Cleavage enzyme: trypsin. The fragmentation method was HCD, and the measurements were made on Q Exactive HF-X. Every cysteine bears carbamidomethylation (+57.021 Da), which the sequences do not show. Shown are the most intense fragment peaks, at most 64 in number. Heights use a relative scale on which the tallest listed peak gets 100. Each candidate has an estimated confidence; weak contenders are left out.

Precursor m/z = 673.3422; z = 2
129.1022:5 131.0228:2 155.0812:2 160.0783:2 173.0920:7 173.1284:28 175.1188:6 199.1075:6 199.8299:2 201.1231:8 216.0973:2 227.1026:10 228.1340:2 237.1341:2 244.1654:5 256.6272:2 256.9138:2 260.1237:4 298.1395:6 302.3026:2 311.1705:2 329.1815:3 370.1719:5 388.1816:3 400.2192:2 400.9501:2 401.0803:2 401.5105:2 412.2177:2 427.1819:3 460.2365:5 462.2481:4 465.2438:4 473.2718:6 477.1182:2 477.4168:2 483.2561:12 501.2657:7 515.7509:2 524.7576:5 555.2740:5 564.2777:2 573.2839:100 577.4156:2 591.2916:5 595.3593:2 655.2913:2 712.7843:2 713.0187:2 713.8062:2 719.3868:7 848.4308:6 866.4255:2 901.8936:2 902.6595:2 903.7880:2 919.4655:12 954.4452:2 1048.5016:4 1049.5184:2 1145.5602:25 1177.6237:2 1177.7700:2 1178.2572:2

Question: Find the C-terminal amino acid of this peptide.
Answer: Arginine [R].

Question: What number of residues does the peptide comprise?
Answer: 12 residues.

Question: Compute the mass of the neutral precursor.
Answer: The calculation (m/z − 1.00728) × 2 returns 1344.670 Da.

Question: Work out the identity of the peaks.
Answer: 175.1188 = y1, 462.2481 = y4, 591.2916 = y5, 719.3868 = y6, 848.4308 = y7, 919.4655 = y8, 460.2365 = y8²⁺, 1048.5016 = y9, 524.7576 = y9²⁺, 1145.5602 = y10, 573.2839 = y10²⁺, 201.1231 = b2, 515.7509 = y9-H2O²⁺, 564.2777 = y10-H2O²⁺, 866.4255 = b8-H2O, 173.1284 = a2, 199.1075 = internal-PE-CO, 227.1026 = internal-PE, 298.1395 = internal-PEA, 311.1705 = internal-AEK-H2O, 329.1815 = internal-AEK, 427.1819 = internal-PEAE, 555.2740 = internal-PEAEK

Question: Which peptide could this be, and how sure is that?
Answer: {"TVPEAEKEGMVR": "99%"}

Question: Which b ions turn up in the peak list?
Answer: b2.